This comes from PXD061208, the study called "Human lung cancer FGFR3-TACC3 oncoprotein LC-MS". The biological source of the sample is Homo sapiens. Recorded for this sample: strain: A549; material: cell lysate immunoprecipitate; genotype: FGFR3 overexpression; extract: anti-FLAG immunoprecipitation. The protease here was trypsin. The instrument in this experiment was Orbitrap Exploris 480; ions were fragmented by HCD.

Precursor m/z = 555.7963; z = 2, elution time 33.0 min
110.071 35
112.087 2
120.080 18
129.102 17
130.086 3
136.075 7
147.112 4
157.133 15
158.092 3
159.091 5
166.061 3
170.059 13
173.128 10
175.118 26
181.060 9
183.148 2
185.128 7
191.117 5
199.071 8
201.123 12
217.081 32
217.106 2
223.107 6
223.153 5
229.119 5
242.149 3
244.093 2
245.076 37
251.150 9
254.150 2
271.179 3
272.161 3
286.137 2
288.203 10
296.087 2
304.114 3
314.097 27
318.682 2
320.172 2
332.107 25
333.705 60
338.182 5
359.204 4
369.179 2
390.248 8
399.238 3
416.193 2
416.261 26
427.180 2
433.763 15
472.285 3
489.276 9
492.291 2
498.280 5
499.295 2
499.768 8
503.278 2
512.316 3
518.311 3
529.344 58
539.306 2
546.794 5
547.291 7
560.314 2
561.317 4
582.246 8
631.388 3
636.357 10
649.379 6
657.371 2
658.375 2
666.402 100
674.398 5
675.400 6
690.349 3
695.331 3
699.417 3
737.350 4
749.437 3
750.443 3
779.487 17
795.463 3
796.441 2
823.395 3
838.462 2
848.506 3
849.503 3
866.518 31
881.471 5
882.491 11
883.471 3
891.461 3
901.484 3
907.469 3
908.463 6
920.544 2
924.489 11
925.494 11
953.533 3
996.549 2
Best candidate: DESIHLQLR
ID confidence: secure
Modified residues: none
Formula: C47H79N15O16
Monoisotopic mass: 1109.5829 Da
Error: -4.4 ppm
Explained intensity: 68%
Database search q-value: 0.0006
Taxon: Homo sapiens
Measured neutral mass: 1109.578 Da
Peptide ends: one end was not made by the enzyme
Stretches of unproven order: none
Annotation: 666.402 y5 | 333.705 y5++ | 529.344 y4 | 245.076 b2 | 110.071 Imm-H | 217.081 a2 | 866.518 y7 | 314.097 b3-H2O | 175.118 y1 | 416.261 y3 | 332.107 b3 | 779.487 y6 | 433.763 y7++ | 201.123 int. SI | 173.128 int. SI-CO | 288.203 y2 | 251.150 int. IH | 489.276 y8-H2O++ | 582.246 b5 | 390.248 y6++ | 547.291 p-H2O++ 13C | 649.379 y5-NH3 | 223.153 int. IH-CO | 498.280 y8++ | 338.182 int. SIH | 546.794 p-H2O++ | 158.092 y1-NH3 | 695.331 b6 | 512.316 y4-NH3 | 304.114 a3 | 849.503 y7-H2O 13C | 242.149 int. LQ | 848.506 y7-H2O | 399.238 y3-NH3 | 271.179 y2-NH3 | 823.395 b7 | 320.172 int. SIH-H2O | 112.087 Imm-R-NH3 | 427.180 b4-H2O | 492.291 int. IHLQ